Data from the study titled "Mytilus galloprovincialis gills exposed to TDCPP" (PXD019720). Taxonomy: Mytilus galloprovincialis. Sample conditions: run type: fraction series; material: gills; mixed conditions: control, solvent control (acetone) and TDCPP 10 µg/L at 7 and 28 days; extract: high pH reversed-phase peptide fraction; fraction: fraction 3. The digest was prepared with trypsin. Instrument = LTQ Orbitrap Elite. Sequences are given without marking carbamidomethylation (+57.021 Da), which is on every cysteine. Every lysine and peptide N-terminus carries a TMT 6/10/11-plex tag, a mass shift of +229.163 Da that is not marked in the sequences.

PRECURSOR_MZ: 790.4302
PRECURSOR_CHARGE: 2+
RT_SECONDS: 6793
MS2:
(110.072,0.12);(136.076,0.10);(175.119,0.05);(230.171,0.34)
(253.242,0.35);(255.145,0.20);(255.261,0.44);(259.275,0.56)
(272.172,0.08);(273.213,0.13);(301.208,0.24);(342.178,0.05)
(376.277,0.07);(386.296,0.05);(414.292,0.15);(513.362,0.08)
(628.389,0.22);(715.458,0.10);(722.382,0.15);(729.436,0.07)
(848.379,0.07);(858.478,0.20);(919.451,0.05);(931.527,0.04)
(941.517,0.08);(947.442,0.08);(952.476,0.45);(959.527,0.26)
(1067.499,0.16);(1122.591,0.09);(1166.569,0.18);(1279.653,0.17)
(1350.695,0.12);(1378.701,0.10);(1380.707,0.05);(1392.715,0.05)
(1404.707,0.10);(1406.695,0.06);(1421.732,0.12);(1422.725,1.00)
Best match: ALVDTETYVSPR (99%)
Mods: only the fixed ones; Elemental formula: C67[13C]4H115N16[15N]O23; Monoisotopic mass: 1578.8456 Da; Precursor error: +0.1 ppm; Bonds covered: 10 of 11; Neutral mass: 1578.846 Da; Residues whose order the peaks leave open: V9-S10
Matched peaks: 175.119 y1; 272.172 y2; 722.382 y6; 952.476 y8; 1067.499 y9; 1166.569 y10; 1279.653 y11; 301.208 b1; 414.292 b2; 513.362 b3; 628.389 b4; 729.436 b5; 858.478 b6; 959.527 b7; 1122.591 b8; 255.145 y2-NH3; 342.178 y3-NH3; 941.517 b7-H2O; 273.213 a1; 386.296 a2; 931.527 a7; 136.076 Y immonium; 230.171 intact tag